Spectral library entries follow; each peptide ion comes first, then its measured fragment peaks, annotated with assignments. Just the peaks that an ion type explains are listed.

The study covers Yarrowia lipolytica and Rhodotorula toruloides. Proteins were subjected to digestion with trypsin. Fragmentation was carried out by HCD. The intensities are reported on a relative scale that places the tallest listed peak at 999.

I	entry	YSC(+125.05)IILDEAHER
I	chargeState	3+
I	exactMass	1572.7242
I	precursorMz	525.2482
peak 110.071 58 "immonium H"
peak 136.076 999 "immonium Y"
peak 175.119 110 "y1"
peak 199.181 97 "int(II-CO)"
peak 223.108 334 "a2"
peak 227.176 67 "int(II)"
peak 251.103 148 "b2"
peak 256.633 68 "y4^2"
peak 288.102 63 "int(SC(+125.05)-CO)"
peak 304.162 81 "y2"
peak 314.155 345 "int(C(+125.05)I-CO)"
peak 316.097 200 "int(SC(+125.05))"
peak 342.150 187 "int(C(+125.05)I)"
peak 429.184 146 "int(SC(+125.05)I)"
peak 435.212 202 "y7^2"
peak 441.222 98 "y3"
peak 441.885 45 "y10^3"
peak 455.233 69 "int(C(+125.05)II)"
peak 461.154 84 "b3-H2O"
peak 479.155 47 "b3"
peak 491.754 370 "y8^2"
peak 512.258 104 "y4"
peak 542.268 97 "int(SC(+125.05)II)"
peak 548.296 148 "y9^2"
peak 641.304 213 "y5"
peak 662.326 347 "y10^2"
peak 705.841 487 "y11^2"
peak 756.332 539 "y6"
peak 869.416 612 "y7"
peak 982.499 481 "y8"
peak 1095.585 48 "y9"
//
Posterior probability: 99%

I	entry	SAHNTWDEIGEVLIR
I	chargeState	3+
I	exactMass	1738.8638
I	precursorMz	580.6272
peak 159.090 40 "immonium W"
peak 175.118 61 "y1"
peak 288.201 52 "y2"
peak 296.134 35 "b3"
peak 401.285 124 "y3"
peak 406.669 65 "b7^2"
peak 410.177 31 "b4"
peak 462.183 36 "b8-H2O^2"
peak 471.189 74 "b8^2"
peak 500.355 194 "y4"
peak 511.226 70 "b5"
peak 620.756 21 "b11^2"
peak 629.396 153 "y5"
peak 668.414 26 "y6-H2O"
peak 679.294 31 "b6-H2O"
peak 686.418 999 "y6"
peak 697.307 50 "b6"
peak 799.502 154 "y7"
peak 812.329 124 "b7"
peak 923.365 59 "b8-H2O"
peak 924.341 24 "b8-NH3"
peak 928.542 38 "y8"
peak 941.371 531 "b8"
peak 1043.570 35 "y9"
peak 1054.457 45 "b9"
peak 1111.473 39 "b10"
peak 1240.522 28 "b11"
//
Posterior probability: 99%

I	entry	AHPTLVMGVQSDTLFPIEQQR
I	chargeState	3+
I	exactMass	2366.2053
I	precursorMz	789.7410
peak 110.071 10 "immonium H"
peak 120.080 48 "immonium F"
peak 175.119 13 "y1"
peak 181.109 13 "a2"
peak 183.149 38 "int(PI-CO)"
peak 199.071 10 "int(DT-H2O)"
peak 209.103 116 "b2"
peak 211.143 15 "int(PI)"
peak 215.140 11 "int(TL)"
peak 216.098 19 "int(QS)"
peak 217.081 16 "int(DT)"
peak 285.155 15 "int(GVQ)"
peak 286.103 45 "int(SDT-H2O)"
peak 288.138 12 "int(VMG)"
peak 303.177 20 "y2"
peak 304.115 21 "int(SDT)"
peak 312.192 11 "int(PTL)"
peak 331.125 33 "int(QSD)"
peak 385.711 220 "y6^2"
peak 404.212 28 "b8^2"
peak 407.202 12 "b4"
peak 411.260 25 "int(PTLV)"
peak 416.196 16 "int(MGVQ)"
peak 431.236 50 "y3"
peak 432.171 25 "int(QSDT)"
peak 453.746 39 "b9^2"
peak 459.246 95 "y7^2"
peak 520.289 27 "b5"
peak 560.279 104 "y4"
peak 561.290 22 "b11^2"
peak 618.809 37 "b12^2"
peak 619.354 94 "b6"
peak 660.325 181 "b13-H2O^2"
peak 669.329 192 "b13^2"
peak 673.361 60 "y5"
peak 716.868 48 "b14-H2O^2"
peak 725.866 15 "b14^2"
peak 750.394 75 "b7"
peak 753.385 22 "y6-NH3"
peak 770.414 999 "y6"
peak 807.416 129 "b8"
peak 878.491 14 "a9"
peak 906.485 201 "b9"
peak 917.482 576 "y7"
peak 1030.563 118 "y8"
peak 1034.543 104 "b10"
peak 1071.051 22 "y19-H2O^2"
peak 1131.612 71 "y9"
peak 1236.599 34 "b12"
peak 1246.637 40 "y10"
peak 1315.663 17 "y11-H2O"
peak 1319.636 88 "b13-H2O"
peak 1333.668 83 "y11"
peak 1337.645 48 "b13"
peak 1432.736 31 "b14-H2O"
peak 1450.727 82 "b14"
peak 1461.735 22 "y12"
peak 1597.803 78 "b15"
//
Posterior probability: 99%